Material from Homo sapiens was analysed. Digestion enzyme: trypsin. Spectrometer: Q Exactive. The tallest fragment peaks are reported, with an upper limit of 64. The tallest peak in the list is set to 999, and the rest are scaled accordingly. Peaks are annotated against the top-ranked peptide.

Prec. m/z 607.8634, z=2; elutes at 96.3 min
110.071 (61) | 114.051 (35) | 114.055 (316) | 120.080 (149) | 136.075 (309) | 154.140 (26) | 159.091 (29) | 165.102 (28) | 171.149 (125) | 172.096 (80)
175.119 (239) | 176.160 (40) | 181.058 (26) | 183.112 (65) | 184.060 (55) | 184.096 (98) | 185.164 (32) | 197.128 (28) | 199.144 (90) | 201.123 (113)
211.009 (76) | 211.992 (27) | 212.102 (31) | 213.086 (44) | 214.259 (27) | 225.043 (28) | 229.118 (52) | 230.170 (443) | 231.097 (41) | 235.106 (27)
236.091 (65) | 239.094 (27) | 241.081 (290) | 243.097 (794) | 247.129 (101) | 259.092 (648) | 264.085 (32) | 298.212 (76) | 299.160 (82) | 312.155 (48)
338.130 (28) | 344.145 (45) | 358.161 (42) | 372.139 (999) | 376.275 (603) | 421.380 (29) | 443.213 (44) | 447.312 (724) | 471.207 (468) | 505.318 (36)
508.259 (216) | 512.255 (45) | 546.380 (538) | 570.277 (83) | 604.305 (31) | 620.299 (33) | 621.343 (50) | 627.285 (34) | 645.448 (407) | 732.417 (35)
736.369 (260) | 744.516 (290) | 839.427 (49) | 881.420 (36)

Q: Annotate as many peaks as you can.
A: 376.275 -> y1 +K[+229.1629], 447.312 -> y2 +A, 546.380 -> y3 +V, 645.448 -> y4 +V, 744.516 -> y5 +V, 114.055 -> b1 +[+42.0106]-A, 243.097 -> b2 +E, 372.139 -> b3 +E, 471.207 -> b4 +V, 570.277 -> b5 +V, 344.145 -> a3, 443.213 -> a4, 171.149 -> int VV-CO, 199.144 -> int VV, 201.123 -> int EV-CO, 229.118 -> int EV, 231.097 -> int EE-CO, 241.081 -> int EE-H2O, 259.092 -> int EE, 298.212 -> int VVV, 358.161 -> int EEV, 230.170 -> tag ion

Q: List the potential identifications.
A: [+42.0106]-AEEVVVVAK[+229.1629]
Confidence: 0.99

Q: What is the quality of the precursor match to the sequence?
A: Theory gives m/z 607.8633; the error is then +0.1 ppm.

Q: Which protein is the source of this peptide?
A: SH2/SH3 adapter protein NCK1 (NCK1, P16333), residues 2 to 10.

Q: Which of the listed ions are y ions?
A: y1, y2, y3, y4 and y5.